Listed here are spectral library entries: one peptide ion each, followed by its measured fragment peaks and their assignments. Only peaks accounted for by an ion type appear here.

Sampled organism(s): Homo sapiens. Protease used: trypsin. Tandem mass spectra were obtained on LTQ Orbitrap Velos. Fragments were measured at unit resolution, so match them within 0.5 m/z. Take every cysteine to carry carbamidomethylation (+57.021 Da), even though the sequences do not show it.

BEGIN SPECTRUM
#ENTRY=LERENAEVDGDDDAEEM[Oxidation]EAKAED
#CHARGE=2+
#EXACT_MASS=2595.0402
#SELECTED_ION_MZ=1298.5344
mz: 642.4, int: 5 b5+
mz: 809.3, int: 6 y7+
mz: 842.3, int: 7 b7+
mz: 913.3, int: 7 a8+
mz: 938.1, int: 6 y8+
mz: 941.4, int: 11 b8+
mz: 1039.3, int: 7 b9-NH3+
mz: 1056.4, int: 100 b9+
mz: 1057.5, int: 28 b9+ isotope
mz: 1138.3, int: 33 y10+
mz: 1177.7, int: 12 y21++
mz: 1232.2, int: 38 b22++
mz: 1253.4, int: 18 y11+
mz: 1254.2, int: 13 y11+ isotope
mz: 1343.3, int: 28 b12+
mz: 1344.5, int: 12 b12+ isotope
mz: 1368.2, int: 17 y12+
mz: 1523.3, int: 7 y14-NH3+
mz: 1529.7, int: 5 b14+
mz: 1540.2, int: 34 y14+
mz: 1541.4, int: 31 y14+ isotope
mz: 1658.6, int: 5 b15+
mz: 1934.8, int: 8 b17+
END SPECTRUM
Match probability: 99%

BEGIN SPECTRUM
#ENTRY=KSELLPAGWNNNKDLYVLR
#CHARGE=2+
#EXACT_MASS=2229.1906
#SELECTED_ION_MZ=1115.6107
mz: 543.4, int: 3 a5+
mz: 550.3, int: 3 y4+
mz: 553.3, int: 4 b5-H2O+
mz: 571.4, int: 15 b5+
mz: 572.3, int: 5 b5+ isotope
mz: 663.4, int: 31 y5+
mz: 664.5, int: 4 y5+ isotope
mz: 830.6, int: 27 y14++
mz: 887.2, int: 18 y15++
mz: 906.5, int: 3 y7+
mz: 943.4, int: 6 y16++
mz: 982.4, int: 6 b9+
mz: 1008.3, int: 14 y17++
mz: 1042.9, int: 11 y18-H2O++ or y18-NH3++
mz: 1051.6, int: 31 y18++
mz: 1096.4, int: 4 b10+
mz: 1248.5, int: 7 y10+
mz: 1249.6, int: 4 y10+ isotope
mz: 1452.6, int: 2 b13+
mz: 1491.6, int: 9 y12+
mz: 1492.5, int: 6 y12+ isotope
mz: 1550.7, int: 7 b14-NH3+
mz: 1551.7, int: 4 b14-NH3+ isotope
mz: 1562.6, int: 6 y13+
mz: 1563.6, int: 4 y13+ isotope
mz: 1567.6, int: 14 b14+
mz: 1568.5, int: 15 b14+ isotope
mz: 1642.8, int: 18 y14-NH3+
mz: 1643.8, int: 11 y14-NH3+ isotope
mz: 1659.7, int: 100 y14+
mz: 1660.8, int: 72 y14+ isotope
mz: 1772.8, int: 6 y15+
mz: 1773.7, int: 4 y15+ isotope
mz: 1942.9, int: 2 b17+
mz: 1944.0, int: 2 b17+ isotope
END SPECTRUM
Match probability: 99%

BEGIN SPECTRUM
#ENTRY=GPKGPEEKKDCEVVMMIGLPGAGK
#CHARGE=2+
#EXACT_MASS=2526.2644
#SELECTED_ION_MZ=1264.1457
mz: 429.3, int: 55 y5+
mz: 430.1, int: 20 y5+ isotope
mz: 599.2, int: 47 y7+
mz: 712.4, int: 27 y8+
mz: 823.5, int: 34 b8+
mz: 951.4, int: 46 b9+
mz: 974.3, int: 55 y10+
mz: 975.3, int: 22 y10+ isotope
mz: 1066.4, int: 54 b10+
mz: 1067.4, int: 31 b10+ isotope
mz: 1073.5, int: 33 y11+
mz: 1123.1, int: 100 y21++
mz: 1187.4, int: 69 y22++
mz: 1191.3, int: 51 b23++
mz: 1553.4, int: 27 b14+
mz: 1684.6, int: 30 b15+
END SPECTRUM
Match probability: 99%